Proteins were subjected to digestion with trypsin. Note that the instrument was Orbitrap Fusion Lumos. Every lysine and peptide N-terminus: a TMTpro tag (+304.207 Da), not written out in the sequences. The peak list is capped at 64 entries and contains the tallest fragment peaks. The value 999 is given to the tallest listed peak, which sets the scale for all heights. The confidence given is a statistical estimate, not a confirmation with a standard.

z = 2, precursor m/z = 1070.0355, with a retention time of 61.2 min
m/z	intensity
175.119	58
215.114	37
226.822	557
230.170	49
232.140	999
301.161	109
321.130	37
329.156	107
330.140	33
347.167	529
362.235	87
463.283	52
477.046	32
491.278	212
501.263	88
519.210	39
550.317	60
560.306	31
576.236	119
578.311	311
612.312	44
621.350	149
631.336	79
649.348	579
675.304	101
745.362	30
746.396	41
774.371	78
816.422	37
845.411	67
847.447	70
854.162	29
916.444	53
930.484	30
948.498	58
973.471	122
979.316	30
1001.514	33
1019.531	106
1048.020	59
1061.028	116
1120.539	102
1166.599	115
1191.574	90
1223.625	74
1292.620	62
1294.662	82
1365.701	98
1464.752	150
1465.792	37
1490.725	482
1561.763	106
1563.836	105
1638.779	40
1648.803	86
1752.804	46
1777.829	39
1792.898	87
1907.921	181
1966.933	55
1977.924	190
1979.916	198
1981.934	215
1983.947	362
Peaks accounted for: 175.12: y1, 232.14: y2, 347.17: y3, 519.21: y5, 576.24: y6, 675.30: y7, 774.37: y8, 845.41: y9, 916.44: y10, 973.47: y11, 1120.54: y12, 1191.57: y13, 1292.62: y14, 1490.73: y16, 1561.76: y17, 1648.80: y18, 1777.83: y19, 362.24: b1, 491.28: b2, 578.31: b3, 649.35: b4, 746.40: b5, 847.45: b6, 948.50: b7, 1019.53: b8, 1166.60: b9, 1223.63: b10, 1294.66: b11, 1365.70: b12, 1464.75: b13, 1563.84: b14, 1792.90: b17, 1907.92: b18, 215.11: y2-NH3, 329.16: y3-H2O, 330.14: y3-NH3, 560.31: b3-H2O, 631.34: b4-H2O, 930.48: b7-H2O, 1001.51: b8-H2O, 463.28: a2, 550.32: a3, 621.35: a4, 1061.03: p-H2O 2+
Call: GESAPTTAFGAAVVGGDN[Deamidated]GR, probability 99%
PTMs: deamidation on N18 | Elemental formula: C84[13C]7H144N24[15N]2O33 | Bond coverage: 18 of 19 | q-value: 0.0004 | Precursor neutral mass: 2138.056 Da | Order not shown by the fragments: G16-D17